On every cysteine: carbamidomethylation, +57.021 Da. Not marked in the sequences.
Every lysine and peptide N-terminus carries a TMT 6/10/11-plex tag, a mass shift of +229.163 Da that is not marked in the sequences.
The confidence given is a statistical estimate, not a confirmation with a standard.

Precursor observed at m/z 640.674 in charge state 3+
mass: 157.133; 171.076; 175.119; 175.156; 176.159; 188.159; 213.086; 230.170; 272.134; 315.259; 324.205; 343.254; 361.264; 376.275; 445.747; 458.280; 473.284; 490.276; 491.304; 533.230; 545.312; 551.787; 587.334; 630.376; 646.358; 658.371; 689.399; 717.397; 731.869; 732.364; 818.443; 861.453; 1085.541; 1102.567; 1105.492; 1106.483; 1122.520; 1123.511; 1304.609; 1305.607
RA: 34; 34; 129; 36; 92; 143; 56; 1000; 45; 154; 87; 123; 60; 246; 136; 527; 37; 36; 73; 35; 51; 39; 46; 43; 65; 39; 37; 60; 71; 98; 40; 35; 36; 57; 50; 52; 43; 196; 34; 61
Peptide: IN(+0.98)STATPDQDRDK (99%)
Chemical formula: C74[13C]8H136N20[15N]2O30; Intensity explained: 72%; Cleavages seen: 10 of 12; Residues the ladder does not order: P7-D8, Q9-D10
What each peak is:
internal PD 213.09
tag ion 230.17
internal DR 272.13
a1 315.26
y3 2+ 324.21
b1 343.25
y1 376.28
y5 2+ 445.75
b2 458.28
y2 491.30
b3 545.31
y7 2+ 551.79
y3-NH3 630.38
b4 646.36
a5 689.40
b5 717.40
y11 2+ 731.87
y11 2+ isotope 732.36
b6 818.44
y7-NH3 1085.54
y7 1102.57

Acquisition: Sample: Homo sapiens. Conditions of this sample: strain: KKU-213; material: biliary tract cancer cells; extract: whole proteome. The proteins were cleaved with trypsin. Mass spectrometer used: Q Exactive.